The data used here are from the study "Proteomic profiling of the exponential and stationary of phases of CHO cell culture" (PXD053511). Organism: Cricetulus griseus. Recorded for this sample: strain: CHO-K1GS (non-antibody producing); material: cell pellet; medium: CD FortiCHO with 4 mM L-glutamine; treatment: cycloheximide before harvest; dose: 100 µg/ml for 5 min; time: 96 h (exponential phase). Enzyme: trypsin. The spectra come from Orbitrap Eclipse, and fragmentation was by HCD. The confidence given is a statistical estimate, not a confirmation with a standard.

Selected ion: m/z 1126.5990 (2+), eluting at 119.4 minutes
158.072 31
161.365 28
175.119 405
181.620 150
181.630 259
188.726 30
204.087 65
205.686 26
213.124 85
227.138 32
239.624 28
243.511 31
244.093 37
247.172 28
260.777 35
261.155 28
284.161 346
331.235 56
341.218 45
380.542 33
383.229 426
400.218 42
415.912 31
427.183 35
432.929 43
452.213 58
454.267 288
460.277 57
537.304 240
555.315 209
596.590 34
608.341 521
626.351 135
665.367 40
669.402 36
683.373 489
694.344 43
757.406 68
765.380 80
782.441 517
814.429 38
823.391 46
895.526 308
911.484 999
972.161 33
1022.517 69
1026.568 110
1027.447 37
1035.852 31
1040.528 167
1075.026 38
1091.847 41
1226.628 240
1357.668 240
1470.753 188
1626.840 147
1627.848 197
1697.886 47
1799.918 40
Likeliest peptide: (ac)-AVAVATAGVLMVSEPGPAEELAK (prob. 0.99)
Modified residues: acetylation on the N-terminus
Chemical formula: C99H166N24O33S
Monoisotopic mass: 2251.1770 Da
Precursor error: +2.9 ppm
Matched intensity: 78%
Bonds covered: 16 of 22
Source protein: ATP-dependent RNA helicase DHX8 (A0A8C2MST9)
Residues: 2-24
Species: Cricetulus griseus
Order taken from the database: A1-V2, V12-S13, P17-E19, L21-K23
Interpreted peaks: b2 (213.124); b3 (284.161); y3 (331.235); internal-VAVA (341.218); b4 (383.229); internal-PAEE (427.183); internal-PGPAE (452.213); b5 (454.267); y4 (460.277); b6-H2O (537.304); b6 (555.315); b7-H2O (608.341); b7 (626.351); b8-H2O (665.367); b8 (683.373); y7 (757.406); b9 (782.441); y8 (814.429); b10 (895.526); y9 (911.484); y10-H2O (1022.517); b11 (1026.568); y10 (1040.528); y12 (1226.628); y13 (1357.668); y14 (1470.753); y16 (1626.840); y16 13C (1627.848); y17 (1697.886)